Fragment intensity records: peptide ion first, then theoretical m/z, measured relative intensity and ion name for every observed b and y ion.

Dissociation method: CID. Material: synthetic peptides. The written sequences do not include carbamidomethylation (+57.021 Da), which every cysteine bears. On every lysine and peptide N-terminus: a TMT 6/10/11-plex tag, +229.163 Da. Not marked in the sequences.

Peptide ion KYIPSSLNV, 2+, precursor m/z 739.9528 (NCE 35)
432.245	12	y4
480.818	1	b4^2+
524.334	4	b5^2+
567.850	21	b6^2+
587.428	4	b1
616.330	20	y6
624.392	19	b7^2+
681.413	100	b8^2+
750.491	7	b2
863.576	32	b3
1047.660	2	b5
1134.692	2	b6
1247.776	4	b7

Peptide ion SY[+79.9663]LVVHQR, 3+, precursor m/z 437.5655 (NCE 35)
175.119	21	y1
220.622	90	y3^2+
270.156	100	y4^2+
303.178	56	y2
317.202	2	b1
319.690	13	y5^2+
376.232	3	y6^2+
440.236	3	y3
504.759	28	b6^2+
539.305	69	y4
560.232	19	b2
568.789	15	b7^2+
638.373	7	y5
673.316	64	b3
772.384	81	b4
871.453	25	b5

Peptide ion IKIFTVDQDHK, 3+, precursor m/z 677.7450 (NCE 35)
257.171	9	y2^2+
314.684	4	y3^2+
343.254	3	b1
350.760	7	b2^2+
376.276	24	y1
378.714	3	y4^2+
407.302	11	b3^2+
436.227	10	y5^2+
480.836	23	b4^2+
485.761	4	y6^2+
513.335	86	y2
531.360	29	b5^2+
536.285	2	y7^2+
580.894	21	b6^2+
609.819	3	y8^2+
628.362	12	y3
638.407	100	b7^2+
666.361	9	y9^2+
700.512	2	b2
702.437	20	b8^2+
756.420	26	y4
759.950	97	b9^2+
813.596	3	b3
828.480	18	b10^2+
844.990	12	y10^2+
871.447	13	y5
960.665	3	b4
970.516	7	y6
1061.712	3	b5
1071.563	7	y7
1160.781	3	b6
1218.632	2	y8
1275.808	10	b7
1403.866	1	b8
1518.893	6	b9

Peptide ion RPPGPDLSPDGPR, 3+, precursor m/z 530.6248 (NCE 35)
175.119	2	y1
329.193	33	y3
425.243	23	b6^2+
481.785	2	b7^2+
541.273	1	y5
628.305	1	y6
631.341	100	b10^2+
659.851	3	b11^2+
708.378	1	b12^2+
741.389	7	y7

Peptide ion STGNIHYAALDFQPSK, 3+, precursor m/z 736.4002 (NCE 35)
376.276	4	y1
420.232	10	b6^2+
463.308	2	y2
501.764	8	b7^2+
537.282	13	b8^2+
560.361	60	y3
572.801	23	b9^2+
589.314	2	b4
629.343	8	b10^2+
684.872	1	y10^2+
686.857	27	b11^2+
688.419	9	y4
702.398	7	b5
760.391	17	b12^2+
809.943	1	y12^2+
824.420	100	b13^2+
835.488	12	y5
839.457	5	b6
916.462	2	b15^2+
950.514	11	y6
1002.521	2	b7
1063.599	4	y7
1073.558	1	b8
1134.636	3	y8
1205.673	3	y9